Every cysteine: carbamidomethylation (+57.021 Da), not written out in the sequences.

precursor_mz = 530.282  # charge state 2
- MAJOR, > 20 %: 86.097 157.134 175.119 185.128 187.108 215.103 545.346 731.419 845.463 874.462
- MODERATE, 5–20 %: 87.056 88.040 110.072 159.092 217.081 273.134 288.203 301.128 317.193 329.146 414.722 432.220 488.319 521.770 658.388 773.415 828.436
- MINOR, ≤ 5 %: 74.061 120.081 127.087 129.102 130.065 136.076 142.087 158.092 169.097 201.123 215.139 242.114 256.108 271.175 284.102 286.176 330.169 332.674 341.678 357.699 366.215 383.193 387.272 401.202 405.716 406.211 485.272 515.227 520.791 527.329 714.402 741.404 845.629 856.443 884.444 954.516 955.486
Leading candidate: DVNWGTVLR
Est. probability: 0.99
Modifications: none; Calculated monoisotopic mass: 1058.5509 Da; Intensity explained: 67%; Bond coverage: 7 of 8; Neutral mass: 1058.549 Da
Fragment annotation:
immonium T 74.06
immonium L/I 86.10
immonium N 87.06
a1 88.04
y1-NH3 158.09
immonium W 159.09
y1 175.12
a2 187.11
TV internal 201.12
b2 215.10
y2-NH3 271.18
NW-CO internal 273.13
y2 288.20
NW internal 301.13
b3 329.15
y6-NH3^2+ 357.70
y6^2+ 366.22
y3 387.27
y7-NH3^2+ 414.72
y4 488.32
b4 515.23
parent-NH3^2+ 521.77
y5-H2O 527.33
y5 545.35
y6 731.42
y7-NH3 828.44
y7 845.46

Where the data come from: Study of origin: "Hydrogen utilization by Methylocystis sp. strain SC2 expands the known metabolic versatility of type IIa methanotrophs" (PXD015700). Derived from Methylocystis hydrogenophila. Sample details: strain: SC2; material: cells. Proteolysis was carried out with trypsin. Mass spectrometer used: Q Exactive.